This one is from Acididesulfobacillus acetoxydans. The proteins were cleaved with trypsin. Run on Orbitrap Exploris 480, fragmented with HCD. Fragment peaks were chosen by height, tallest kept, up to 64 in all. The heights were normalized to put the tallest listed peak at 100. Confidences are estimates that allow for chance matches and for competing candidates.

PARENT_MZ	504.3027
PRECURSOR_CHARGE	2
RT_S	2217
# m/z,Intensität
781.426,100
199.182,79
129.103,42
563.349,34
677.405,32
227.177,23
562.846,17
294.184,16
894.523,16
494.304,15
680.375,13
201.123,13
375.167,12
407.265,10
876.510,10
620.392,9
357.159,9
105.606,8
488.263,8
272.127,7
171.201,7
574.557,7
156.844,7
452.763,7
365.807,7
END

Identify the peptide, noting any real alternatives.
LITWSLFK, confident, 99%

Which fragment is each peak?
129.103 = y1-H2O | 199.182 = a2 | 201.123 = SL internal | 227.177 = b2 | 294.184 = y2 | 357.159 = TWS-H2O internal | 375.167 = TWS internal | 407.265 = y3 | 494.304 = y4 | 680.375 = y5 | 781.426 = y6 | 876.510 = y7-H2O | 894.523 = y7